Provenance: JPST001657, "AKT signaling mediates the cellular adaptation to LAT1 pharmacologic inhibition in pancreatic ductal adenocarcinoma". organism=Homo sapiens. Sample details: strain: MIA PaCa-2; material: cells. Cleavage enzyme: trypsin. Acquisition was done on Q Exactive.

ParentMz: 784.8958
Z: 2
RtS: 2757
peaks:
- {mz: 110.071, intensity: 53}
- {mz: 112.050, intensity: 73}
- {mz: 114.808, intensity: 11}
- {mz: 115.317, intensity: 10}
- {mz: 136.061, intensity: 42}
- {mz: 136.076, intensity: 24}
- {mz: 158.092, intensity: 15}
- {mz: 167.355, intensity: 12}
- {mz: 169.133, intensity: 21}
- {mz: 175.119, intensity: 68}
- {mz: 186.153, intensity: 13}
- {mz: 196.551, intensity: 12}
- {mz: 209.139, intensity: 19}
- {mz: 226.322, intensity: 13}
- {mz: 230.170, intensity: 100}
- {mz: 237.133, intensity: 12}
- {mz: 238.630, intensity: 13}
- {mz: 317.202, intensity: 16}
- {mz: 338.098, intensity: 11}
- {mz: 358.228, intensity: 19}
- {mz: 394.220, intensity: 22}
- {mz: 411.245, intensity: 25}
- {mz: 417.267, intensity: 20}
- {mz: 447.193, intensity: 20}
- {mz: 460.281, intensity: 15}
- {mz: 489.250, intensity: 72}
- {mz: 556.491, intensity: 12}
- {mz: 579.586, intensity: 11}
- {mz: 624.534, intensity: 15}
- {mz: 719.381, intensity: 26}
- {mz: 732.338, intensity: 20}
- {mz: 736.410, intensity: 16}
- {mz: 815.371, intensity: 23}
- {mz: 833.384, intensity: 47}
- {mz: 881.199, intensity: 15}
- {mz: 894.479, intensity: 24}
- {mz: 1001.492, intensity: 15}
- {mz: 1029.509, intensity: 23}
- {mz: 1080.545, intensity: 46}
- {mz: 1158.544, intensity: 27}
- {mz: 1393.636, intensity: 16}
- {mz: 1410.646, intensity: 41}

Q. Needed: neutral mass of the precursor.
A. 1567.777 Da, i.e. (m/z − 1.00728) × 2.

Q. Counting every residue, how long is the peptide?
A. Residues: 13.

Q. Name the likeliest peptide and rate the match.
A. (+229.16)-SGDGEGTPVEHVR, very high, 99%

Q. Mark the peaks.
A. 230.170 [whole tag], 489.250 [b3], 175.119 [y1], 110.071 [immonium H], 833.384 [b7], 1080.545 [y10], 1158.544 [b10], 719.381 [y6-17], 411.245 [y3], 894.479 [y8], 815.371 [b7-18], 1029.509 [b9], 394.220 [y3-17], 732.338 [b6], 209.139 [internal HV-28], 317.202 [b1], 736.410 [y6], 158.092 [y1-17], 237.133 [internal HV]

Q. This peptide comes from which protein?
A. Cytoplasmic FMR1-interacting protein 1 (CYFIP1, Q7L576), residues 1228 to 1240.

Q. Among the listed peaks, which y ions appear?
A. y1, y3, y6, y8 and y10.